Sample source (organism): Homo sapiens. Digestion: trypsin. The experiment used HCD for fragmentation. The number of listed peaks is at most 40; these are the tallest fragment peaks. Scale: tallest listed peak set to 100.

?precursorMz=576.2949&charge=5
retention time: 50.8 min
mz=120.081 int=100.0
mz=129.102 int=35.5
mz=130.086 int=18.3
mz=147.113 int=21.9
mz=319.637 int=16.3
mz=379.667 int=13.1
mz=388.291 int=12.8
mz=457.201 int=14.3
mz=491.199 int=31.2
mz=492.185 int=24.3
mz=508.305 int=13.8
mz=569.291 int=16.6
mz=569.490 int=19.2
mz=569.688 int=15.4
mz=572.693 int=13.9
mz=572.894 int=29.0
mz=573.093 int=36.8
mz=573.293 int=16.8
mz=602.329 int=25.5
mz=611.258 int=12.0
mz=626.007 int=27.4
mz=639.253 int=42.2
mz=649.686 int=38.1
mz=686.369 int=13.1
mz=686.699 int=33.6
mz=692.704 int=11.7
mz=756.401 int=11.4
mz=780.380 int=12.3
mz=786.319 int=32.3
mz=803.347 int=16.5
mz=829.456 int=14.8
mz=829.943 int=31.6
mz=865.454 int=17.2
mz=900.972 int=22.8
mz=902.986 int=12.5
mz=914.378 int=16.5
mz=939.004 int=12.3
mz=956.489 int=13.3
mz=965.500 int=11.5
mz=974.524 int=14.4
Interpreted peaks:
| m/z | ion |
|---|---|
| 147.113 | y1+ +K |
| 388.291 | y3+ +IK |
| 508.305 | y8++ |
| 829.456 | y13++ |
| 902.986 | y14++ +F |
| 602.329 | y14+++ |
| 626.007 | y15+++ +A |
| 649.686 | y16+++ +A |
| 803.347 | b6+ |
| 129.102 | y1-H2O+ |
| 130.086 | y1-NH3+ |
| 491.199 | b4-H2O+ |
| 492.185 | b4-NH3+ |
| 639.253 | b5-NH3+ |
| 319.637 | b5-H2O++ |
| 786.319 | b6-NH3+ |
| 914.378 | b7-NH3+ |
| 457.201 | b7-H2O++ |
| 572.693 | p-H2O^5 |
| 572.894 | p-NH3^5 |
| 120.081 | imm(F) |
| 573.093 | p-NH3^5 isotope |
| 573.293 | p-NH3^5 2nd isotope |
Candidates, best first:
* QQDHFFQAAFLEERDAWVRDIKK (90%)
Modifications: none | Chemical formula: C131H193N37O37 | Residues whose order the peaks leave open: Q1-F6, L11-D15, A16-D20, I21-K22